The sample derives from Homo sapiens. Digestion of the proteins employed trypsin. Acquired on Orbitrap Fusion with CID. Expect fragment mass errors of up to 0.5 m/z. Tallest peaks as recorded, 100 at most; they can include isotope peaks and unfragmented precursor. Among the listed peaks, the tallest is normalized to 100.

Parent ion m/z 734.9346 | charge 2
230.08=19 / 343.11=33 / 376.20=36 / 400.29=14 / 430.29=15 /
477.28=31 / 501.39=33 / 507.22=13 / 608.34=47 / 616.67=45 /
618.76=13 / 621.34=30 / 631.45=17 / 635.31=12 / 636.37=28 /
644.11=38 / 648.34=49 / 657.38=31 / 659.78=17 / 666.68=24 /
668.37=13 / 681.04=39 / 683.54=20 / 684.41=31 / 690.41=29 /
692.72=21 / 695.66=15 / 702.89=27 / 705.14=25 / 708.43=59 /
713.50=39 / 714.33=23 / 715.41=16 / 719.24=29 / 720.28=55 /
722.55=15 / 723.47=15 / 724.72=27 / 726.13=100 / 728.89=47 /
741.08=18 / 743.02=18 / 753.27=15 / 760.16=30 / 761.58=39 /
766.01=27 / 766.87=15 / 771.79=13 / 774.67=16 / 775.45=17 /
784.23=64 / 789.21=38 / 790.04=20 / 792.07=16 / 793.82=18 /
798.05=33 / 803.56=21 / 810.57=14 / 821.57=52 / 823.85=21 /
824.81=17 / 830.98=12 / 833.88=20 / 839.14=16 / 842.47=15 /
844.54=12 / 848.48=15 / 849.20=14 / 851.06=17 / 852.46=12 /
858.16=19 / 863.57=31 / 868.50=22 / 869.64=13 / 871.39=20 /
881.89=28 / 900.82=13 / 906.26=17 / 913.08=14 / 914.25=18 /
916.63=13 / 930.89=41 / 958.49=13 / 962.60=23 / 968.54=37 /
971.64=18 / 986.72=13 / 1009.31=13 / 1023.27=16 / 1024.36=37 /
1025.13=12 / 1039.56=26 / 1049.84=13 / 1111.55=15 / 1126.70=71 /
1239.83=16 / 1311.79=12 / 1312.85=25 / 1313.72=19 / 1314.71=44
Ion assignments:
343.11	b1
376.20	y1
430.29	b2
501.39	b3
507.22	y2
621.34	y3
648.34	b4
690.41	y4-H2O
708.43	y4
726.13	p-H2O++
761.58	b5
821.57	y5
848.48	b6
962.60	b7
968.54	y6
1039.56	y7
1126.70	y8
Candidate: (+229.16)-LSAFLSNMK(+229.16), probability 99%
PTMs: a TMT 6/10/11-plex tag on the N-terminus and a TMT 6/10/11-plex tag on K9 | Error: +1.4 ppm | Explained intensity: 26% | Bond coverage: 8 of 8 | Species: Homo sapiens | Residues the ladder does not order: none